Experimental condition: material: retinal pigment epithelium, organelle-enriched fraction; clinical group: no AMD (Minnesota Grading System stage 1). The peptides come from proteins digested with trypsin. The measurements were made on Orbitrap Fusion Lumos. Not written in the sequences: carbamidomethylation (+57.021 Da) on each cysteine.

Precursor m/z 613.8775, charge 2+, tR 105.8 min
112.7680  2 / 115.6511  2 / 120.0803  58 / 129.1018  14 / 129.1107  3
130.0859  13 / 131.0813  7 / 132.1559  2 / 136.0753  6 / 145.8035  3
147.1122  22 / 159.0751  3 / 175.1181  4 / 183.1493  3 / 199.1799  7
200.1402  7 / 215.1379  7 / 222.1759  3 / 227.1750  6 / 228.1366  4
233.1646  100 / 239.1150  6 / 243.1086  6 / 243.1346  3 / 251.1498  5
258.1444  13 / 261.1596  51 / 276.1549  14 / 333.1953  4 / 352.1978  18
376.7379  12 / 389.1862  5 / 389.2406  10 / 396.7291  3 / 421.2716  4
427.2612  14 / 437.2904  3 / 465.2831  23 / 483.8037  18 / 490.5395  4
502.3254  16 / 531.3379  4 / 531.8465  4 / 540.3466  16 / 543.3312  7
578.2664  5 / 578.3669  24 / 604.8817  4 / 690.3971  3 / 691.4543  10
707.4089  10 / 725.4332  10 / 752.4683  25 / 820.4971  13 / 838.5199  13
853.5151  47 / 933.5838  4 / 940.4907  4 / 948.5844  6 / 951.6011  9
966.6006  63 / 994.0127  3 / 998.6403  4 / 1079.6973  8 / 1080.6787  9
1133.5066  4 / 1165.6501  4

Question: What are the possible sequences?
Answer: FLLTHLLLEK
Confidence: confident

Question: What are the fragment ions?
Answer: 147.1122 y1 | 276.1549 y2 | 389.2406 y3 | 502.3254 y4 | 752.4683 y6 | 376.7379 y6²⁺ | 853.5151 y7 | 427.2612 y7²⁺ | 966.6006 y8 | 483.8037 y8²⁺ | 540.3466 y9²⁺ | 261.1596 b2 | 725.4332 b6 | 838.5199 b7 | 951.6011 b8 | 129.1018 y1-H2O | 130.0859 y1-NH3 | 258.1444 y2-H2O | 948.5844 y8-H2O | 531.3379 y9-H2O²⁺ | 233.1646 a2 | 199.1799 internal-LL-CO | 215.1379 internal-LT | 227.1750 internal-LL | 239.1150 internal-TH | 243.1346 internal-LE | 251.1498 internal-HL | 352.1978 internal-LTH | 465.2831 internal-LLTH | 120.0803 immonium F

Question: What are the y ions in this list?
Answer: y1, y2, y3, y4, y6, y7, y8 and y9.

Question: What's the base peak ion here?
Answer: What appears at m/z 233.1646 is a2, namely the first 2 residues (FL), charge 1+, minus CO.

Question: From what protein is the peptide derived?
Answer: Retinol dehydrogenase 11 (RDH11, Q8TC12), residues 154 to 163.